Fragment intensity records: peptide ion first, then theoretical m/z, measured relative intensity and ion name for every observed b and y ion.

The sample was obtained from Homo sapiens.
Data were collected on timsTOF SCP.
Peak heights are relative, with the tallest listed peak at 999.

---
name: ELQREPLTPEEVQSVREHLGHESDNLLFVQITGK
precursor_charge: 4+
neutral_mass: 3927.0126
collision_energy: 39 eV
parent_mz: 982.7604
data:
  645.39: 999  # y6+
  732.39: 990  # y13++
  885.97: 884  # y16++
  967.52: 858  # b8+
  305.18: 796  # y3+
  1247.70: 645  # y11+
  656.34: 380  # b5+
  1136.09: 256  # b19++

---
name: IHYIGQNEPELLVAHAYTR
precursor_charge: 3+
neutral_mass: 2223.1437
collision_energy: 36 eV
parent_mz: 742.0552
data:
  905.98: 999  # y16++
  586.82: 909  # y10++
  699.87: 836  # y12++
  526.76: 802  # b9++
  893.47: 791  # b16++
  712.38: 786  # b6+
  849.43: 690  # y15++
  591.28: 612  # b10++
  987.51: 595  # y17++
  356.69: 578  # b6++
  510.27: 556  # y4+
  647.82: 556  # b11++
  439.23: 544  # y3+
  635.35: 528  # y11++
  527.30: 483  # b4+
  414.21: 477  # b3+
  955.46: 443  # b8+
  647.33: 427  # y5+
  584.32: 415  # b5+
  718.36: 382  # y6+
  251.15: 342  # b2+
  817.43: 337  # y7+
  930.52: 208  # y8+

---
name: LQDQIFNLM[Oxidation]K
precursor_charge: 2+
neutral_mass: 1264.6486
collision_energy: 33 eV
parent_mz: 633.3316
data:
  668.34: 999  # y5+
  521.28: 928  # y4+
  242.15: 802  # b2+
  294.15: 732  # y2+
  745.39: 540  # b6+
  357.18: 497  # b3+
  407.23: 470  # y3+
  1152.57: 437  # y9+
  485.24: 420  # b4+
  1024.51: 420  # y8+
  909.49: 393  # y7+
  859.43: 382  # b7+
  1119.55: 246  # b9+
  781.43: 147  # y6+
  598.32: 131  # b5+

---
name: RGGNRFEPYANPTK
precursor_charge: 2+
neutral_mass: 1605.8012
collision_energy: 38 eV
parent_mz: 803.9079
data:
  790.41: 999  # y7+
  817.41: 698  # b7+
  345.21: 659  # y3+
  919.45: 641  # y8+
  459.26: 547  # y4+

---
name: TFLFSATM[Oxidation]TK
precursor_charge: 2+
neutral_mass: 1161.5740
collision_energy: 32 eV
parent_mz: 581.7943
data:
  249.12: 999  # b2+
  801.38: 661  # y7+
  654.31: 635  # y6+
  362.21: 622  # b3+
  567.28: 298  # y5+
  914.47: 284  # y8+